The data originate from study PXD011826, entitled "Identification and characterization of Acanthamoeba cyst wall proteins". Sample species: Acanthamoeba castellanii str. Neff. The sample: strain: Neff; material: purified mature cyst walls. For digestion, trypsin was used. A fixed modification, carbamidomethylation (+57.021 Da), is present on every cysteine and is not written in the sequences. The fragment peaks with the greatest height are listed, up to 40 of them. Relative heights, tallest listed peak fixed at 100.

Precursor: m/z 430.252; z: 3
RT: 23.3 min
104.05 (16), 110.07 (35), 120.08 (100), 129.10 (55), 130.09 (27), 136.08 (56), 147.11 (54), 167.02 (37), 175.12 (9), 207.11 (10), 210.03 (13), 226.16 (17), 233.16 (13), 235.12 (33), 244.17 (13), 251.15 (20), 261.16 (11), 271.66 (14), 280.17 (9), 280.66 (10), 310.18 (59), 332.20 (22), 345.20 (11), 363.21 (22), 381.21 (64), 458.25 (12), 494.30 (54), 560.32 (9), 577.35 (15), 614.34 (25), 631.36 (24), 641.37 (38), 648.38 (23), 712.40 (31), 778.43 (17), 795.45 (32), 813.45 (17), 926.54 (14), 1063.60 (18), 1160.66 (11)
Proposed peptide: KPHLTAFLAYK [99%]
PTMs: none
Elemental formula: C63H97N15O14
Theoretical neutral mass: 1287.7339 Da
Explained intensity: 85%
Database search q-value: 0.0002
Protein: Ribosomal protein L3, putative (ACA1_264110, L8H1X4)
Residues: 40-50
Organism: Acanthamoeba castellanii
Observed mass: 1287.734 Da
Marked peaks: Imm-F = 120.08, y3 = 381.21, y2 = 310.18, Imm-Y = 136.08, y1-H2O = 129.10, y1 = 147.11, y4 = 494.30, y5 = 641.37, Imm-H = 110.07, internal PH = 235.12, b7 = 795.45, y6 = 712.40, y1-NH3 = 130.09, b6-NH3 = 631.36, b6 = 648.38, internal AFL = 332.20, b3 = 363.21, internal HL = 251.15, y9 = 1063.60, y7 = 813.45, b7-NH3 = 778.43, b2 = 226.16, b5 = 577.35, y8 = 926.54, internal FL-CO = 233.16, b3-H2O = 345.20, internal FL = 261.16, b5-NH3²⁺ = 280.66, b5-H2O²⁺ = 280.17, b5-NH3 = 560.32